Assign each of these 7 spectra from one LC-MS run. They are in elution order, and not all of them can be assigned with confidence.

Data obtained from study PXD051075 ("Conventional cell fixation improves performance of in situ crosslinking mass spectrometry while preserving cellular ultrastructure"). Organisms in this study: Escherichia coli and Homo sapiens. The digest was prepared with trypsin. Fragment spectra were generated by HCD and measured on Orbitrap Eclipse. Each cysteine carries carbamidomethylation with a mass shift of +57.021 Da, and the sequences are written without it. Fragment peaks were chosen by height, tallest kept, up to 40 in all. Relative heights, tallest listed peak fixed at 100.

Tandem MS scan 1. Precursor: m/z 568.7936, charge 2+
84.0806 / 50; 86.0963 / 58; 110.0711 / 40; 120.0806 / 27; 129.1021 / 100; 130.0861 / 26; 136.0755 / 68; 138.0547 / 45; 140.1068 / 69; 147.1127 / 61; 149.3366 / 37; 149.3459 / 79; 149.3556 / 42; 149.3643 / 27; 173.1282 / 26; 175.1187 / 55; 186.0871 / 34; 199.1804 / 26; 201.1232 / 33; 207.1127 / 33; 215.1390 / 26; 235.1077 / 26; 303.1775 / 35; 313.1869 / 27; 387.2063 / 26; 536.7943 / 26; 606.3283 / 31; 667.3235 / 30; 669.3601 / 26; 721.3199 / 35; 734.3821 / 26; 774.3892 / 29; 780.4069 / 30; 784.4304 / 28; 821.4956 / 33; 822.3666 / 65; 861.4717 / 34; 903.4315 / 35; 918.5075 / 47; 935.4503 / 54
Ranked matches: {"AM(ox)K(prop)QVAGTMK": "40%", "anything else": "60%"}
Observed mass: 1135.573 Da
Identified fragments: {"imm. K-NH3": 84.0806, "y1-H2O": 129.1021, "y1-NH3": 130.0861, "y1": 147.1127, "p-CH4SO^2+": 536.7943, "y6": 606.3283, "y7": 734.3821, "y8": 918.5075}

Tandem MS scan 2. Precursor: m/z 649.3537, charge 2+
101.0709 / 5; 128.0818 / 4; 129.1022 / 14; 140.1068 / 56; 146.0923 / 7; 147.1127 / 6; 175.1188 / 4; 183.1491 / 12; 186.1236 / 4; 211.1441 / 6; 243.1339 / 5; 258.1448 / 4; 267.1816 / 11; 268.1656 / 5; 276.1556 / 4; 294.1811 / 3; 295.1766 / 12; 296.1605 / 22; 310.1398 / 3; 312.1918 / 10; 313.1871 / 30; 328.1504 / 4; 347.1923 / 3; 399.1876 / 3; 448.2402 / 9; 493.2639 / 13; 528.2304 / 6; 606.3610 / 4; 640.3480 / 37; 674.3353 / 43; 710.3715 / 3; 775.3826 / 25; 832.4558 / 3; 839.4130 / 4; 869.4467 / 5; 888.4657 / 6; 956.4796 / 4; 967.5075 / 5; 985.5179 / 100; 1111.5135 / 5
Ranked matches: {"QK(prop)PITPETAEK": "90%"}
PTMs: propionylation on K2 | Explained intensity: 77% | Backbone bonds with an ion: 8 of 10 | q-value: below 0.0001 | Observed mass: 1296.693 Da
Identified fragments: {"a1": 101.0709, "y1-H2O": 129.1022, "y1": 147.1127, "internal PI-CO": 183.1491, "internal PI": 211.1441, "y2-H2O": 258.1448, "y2": 276.1556, "internal PIT-H2O": 294.1811, "b2-H2O": 295.1766, "b2-NH3": 296.1605, "internal TPE-H2O": 310.1398, "internal PIT": 312.1918, "b2": 313.1871, "internal TPE": 328.1504, "y3": 347.1923, "internal PETA": 399.1876, "y4": 448.2402, "y9^2+": 493.2639, "internal PETAE": 528.2304, "b5-H2O": 606.3610, "p-H2O^2+": 640.3480, "y6": 674.3353, "y7": 775.3826, "b7-H2O": 832.4558, "y8": 888.4657, "y9-H2O": 967.5075, "y9": 985.5179}

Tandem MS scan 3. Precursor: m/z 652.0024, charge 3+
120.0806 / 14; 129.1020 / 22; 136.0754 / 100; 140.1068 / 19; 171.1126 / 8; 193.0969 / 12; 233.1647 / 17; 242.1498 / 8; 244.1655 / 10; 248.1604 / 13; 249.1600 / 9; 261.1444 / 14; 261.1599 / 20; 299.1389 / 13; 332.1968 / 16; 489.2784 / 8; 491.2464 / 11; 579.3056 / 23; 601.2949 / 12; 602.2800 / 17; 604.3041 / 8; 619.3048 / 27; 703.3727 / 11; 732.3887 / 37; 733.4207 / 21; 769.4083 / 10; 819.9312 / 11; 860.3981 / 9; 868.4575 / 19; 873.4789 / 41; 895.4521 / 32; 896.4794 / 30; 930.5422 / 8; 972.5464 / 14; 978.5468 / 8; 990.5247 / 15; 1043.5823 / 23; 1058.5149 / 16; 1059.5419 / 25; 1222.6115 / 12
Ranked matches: {"KYGK(prop)SLYYYIQQDTK": "60%", "K(prop)YGKSLYYYIQQDTK": "30%"}
The peaks do not settle the modification site.
Observed mass: 1952.985 Da
Identified fragments (best match): {"y1-H2O": 129.1020, "imm. Y": 136.0754, "internal GK(prop)": 242.1498, "y2": 248.1604, "y4": 491.2464, "y5-H2O": 601.2949, "y5-NH3": 602.2800, "y5": 619.3048, "y6": 732.3887, "b6": 733.4207, "y7": 895.4521, "b7": 896.4794, "y8": 1058.5149, "b8": 1059.5419, "b9": 1222.6115}

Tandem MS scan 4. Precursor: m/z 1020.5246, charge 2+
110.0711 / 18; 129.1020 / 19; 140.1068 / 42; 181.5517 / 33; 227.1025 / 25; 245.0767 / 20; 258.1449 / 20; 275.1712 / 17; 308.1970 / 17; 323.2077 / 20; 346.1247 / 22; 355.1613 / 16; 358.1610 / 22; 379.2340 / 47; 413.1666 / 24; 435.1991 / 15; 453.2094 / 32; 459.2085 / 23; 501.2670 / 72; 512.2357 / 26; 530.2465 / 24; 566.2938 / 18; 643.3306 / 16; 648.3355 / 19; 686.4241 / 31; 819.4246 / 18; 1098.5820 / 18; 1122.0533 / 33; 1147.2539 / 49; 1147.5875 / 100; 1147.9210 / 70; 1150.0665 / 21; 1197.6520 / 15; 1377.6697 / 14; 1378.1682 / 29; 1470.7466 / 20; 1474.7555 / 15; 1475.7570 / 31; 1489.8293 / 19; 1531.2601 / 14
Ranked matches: {"DLSHIGDAVVISCAKDGVK(prop)": "25%", "DLSHIGDAVVISCAK(prop)DGVK": "5%", "anything else": "70%"}
The peaks do not settle the modification site.
Observed mass: 2039.035 Da
Identified fragments (best match): {"imm. H": 110.0711, "b4-H2O": 435.1991, "b4": 453.2094, "b5": 566.2938, "y14": 1474.7555}

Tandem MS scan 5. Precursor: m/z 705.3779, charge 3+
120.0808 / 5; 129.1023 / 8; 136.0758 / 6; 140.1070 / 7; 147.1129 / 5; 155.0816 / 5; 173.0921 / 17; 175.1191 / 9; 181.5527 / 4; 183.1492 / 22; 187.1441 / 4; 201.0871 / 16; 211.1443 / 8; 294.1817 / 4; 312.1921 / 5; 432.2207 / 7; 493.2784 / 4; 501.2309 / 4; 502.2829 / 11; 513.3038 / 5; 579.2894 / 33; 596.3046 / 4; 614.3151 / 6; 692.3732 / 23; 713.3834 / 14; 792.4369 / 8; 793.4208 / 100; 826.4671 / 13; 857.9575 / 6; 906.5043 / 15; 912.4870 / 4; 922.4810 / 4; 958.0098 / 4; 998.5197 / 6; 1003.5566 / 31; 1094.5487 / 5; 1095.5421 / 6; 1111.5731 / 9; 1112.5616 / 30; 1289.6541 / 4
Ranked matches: {"AEN(deam)GKLVINGNPITIFQER": "98%"}
PTMs: deamidation on N3 | Explained intensity: 76% | Backbone bonds with an ion: 12 of 18 | Observed mass: 2113.112 Da
Identified fragments: {"imm. F": 120.0808, "a2": 173.0921, "y1": 175.1191, "internal PI-CO": 183.1492, "b2": 201.0871, "internal PI": 211.1443, "internal PIT-H2O": 294.1817, "internal PIT": 312.1921, "y3": 432.2207, "y8-H2O^2+": 493.2784, "b5": 501.2309, "y8^2+": 502.2829, "y4": 579.2894, "b6-H2O": 596.3046, "b6": 614.3151, "y5": 692.3732, "b7": 713.3834, "y6": 793.4208, "b8": 826.4671, "y7": 906.5043, "y8": 1003.5566, "b11-NH3": 1094.5487, "b11": 1111.5731}

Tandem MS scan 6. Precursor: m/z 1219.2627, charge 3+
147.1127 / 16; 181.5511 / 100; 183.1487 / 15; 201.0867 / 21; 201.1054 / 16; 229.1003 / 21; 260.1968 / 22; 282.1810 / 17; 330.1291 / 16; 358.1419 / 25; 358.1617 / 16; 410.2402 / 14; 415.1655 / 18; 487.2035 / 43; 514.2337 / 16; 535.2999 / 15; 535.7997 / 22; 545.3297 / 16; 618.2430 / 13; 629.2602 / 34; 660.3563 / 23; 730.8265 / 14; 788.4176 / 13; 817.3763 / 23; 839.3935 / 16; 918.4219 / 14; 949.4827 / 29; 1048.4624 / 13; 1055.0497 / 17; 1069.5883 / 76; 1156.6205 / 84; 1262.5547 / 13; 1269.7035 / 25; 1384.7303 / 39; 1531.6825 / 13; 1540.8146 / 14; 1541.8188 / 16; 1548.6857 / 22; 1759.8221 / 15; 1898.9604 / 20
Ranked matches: unassigned
Observed mass: 3654.766 Da

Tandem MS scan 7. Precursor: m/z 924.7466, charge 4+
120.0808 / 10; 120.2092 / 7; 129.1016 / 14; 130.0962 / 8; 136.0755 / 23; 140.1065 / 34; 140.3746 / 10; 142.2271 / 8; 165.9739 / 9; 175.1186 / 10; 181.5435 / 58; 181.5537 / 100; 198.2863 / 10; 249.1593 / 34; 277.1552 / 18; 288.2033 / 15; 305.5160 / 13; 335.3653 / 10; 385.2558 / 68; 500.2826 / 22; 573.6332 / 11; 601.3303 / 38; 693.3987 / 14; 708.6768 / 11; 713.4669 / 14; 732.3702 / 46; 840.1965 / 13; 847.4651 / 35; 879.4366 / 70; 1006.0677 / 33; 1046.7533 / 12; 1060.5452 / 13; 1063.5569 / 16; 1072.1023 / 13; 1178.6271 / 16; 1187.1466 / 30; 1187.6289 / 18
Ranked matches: {"YLPPATQVVLISATLPHEILEMTNK(prop)FMTDPIR at M+1": "40%", "anything else": "60%"}
Observed mass: 3694.957 Da (M+1 peak)
Identified fragments: {"imm. F": 120.0808, "imm. Y": 136.0755, "y1": 175.1186, "a2": 249.1593, "b2": 277.1552, "y2": 288.2033, "y3": 385.2558, "y4": 500.2826, "y5": 601.3303, "y6": 732.3702, "y7": 879.4366, "y8": 1063.5569}